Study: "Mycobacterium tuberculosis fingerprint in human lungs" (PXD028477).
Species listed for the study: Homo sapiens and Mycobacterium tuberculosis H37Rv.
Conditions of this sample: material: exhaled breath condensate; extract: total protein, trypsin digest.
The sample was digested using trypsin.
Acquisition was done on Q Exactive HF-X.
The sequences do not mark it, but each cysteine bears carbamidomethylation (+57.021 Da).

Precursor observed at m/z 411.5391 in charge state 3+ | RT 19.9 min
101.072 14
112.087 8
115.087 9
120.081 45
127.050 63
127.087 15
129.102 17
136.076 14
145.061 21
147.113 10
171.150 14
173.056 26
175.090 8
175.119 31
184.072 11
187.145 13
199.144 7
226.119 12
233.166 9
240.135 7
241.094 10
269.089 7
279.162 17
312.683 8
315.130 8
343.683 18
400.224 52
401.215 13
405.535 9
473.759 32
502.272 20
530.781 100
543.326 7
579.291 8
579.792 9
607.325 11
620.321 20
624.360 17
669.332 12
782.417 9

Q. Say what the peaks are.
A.
175.12	y1 +R
401.22	y3 +PE
279.16	y4 2+ +R
343.68	y5 2+ +E
400.22	y6 2+ +I
473.76	y7 2+ +F
502.27	y8 2+ +G
530.78	y9 2+ +G
173.06	b2 +GD
669.33	y5-NH3
782.42	y6-NH3
579.29	y10-H2O 2+
269.09	b4-H2O
145.06	a2
405.54	precursor-H2O 3+
112.09	immonium R-NH3
120.08	immonium F
579.79	y10-H2O 2+ 13C

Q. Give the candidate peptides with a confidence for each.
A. GDGGFIERPER
Match confidence: confident

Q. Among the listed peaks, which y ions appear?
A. y1, y3, y4, y5, y6, y7, y8 and y9.

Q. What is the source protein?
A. Phosphatidylinositol phosphate synthase (pgsA1, P9WPG7, Mycobacterium tuberculosis), residues 145 to 155.

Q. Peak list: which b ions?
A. b2.